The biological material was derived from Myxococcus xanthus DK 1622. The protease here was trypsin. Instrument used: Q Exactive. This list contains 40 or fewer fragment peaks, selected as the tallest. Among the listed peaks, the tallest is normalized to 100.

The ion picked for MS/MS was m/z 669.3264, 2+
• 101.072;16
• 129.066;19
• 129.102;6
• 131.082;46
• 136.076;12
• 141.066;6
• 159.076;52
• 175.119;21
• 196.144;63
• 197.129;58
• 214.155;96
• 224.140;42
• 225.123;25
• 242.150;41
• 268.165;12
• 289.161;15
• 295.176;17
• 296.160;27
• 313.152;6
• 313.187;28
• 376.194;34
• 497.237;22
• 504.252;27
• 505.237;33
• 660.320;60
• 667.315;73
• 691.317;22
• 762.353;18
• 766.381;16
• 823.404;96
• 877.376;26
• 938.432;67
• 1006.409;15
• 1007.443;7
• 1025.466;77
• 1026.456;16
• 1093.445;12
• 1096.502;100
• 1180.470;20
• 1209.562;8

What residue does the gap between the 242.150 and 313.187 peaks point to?
The match is alanine (A): gap 71.037, residue mass 71.037.

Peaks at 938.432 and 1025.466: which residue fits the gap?
The separation is 87.034, consistent with serine (S) at residue mass 87.032.

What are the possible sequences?
QLASDGVYQSNR (almost certain)

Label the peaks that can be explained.
175.119: y1
289.161: y2
376.194: y3
504.252: y4
667.315: y5
766.381: y6
823.404: y7
938.432: y8
1025.466: y9
1096.502: y10
242.150: b2
313.187: b3
224.140: b2-H2O
225.123: b2-NH3
295.176: b3-H2O
296.160: b3-NH3
497.237: b5-H2O
101.072: a1
214.155: a2
660.320: prec-H2O++
131.082: AS-CO internal
141.066: AS-H2O internal
159.076: AS internal
136.076: imm. Y

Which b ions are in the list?
b2 and b3.

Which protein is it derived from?
Type 1 encapsulin shell protein EncA (encA, Q1D6H4), residues 210 to 221.

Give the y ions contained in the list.
y1, y2, y3, y4, y5, y6, y7, y8, y9 and y10.

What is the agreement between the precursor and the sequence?
Calculation gives m/z 669.3258, hence an error of +0.8 ppm.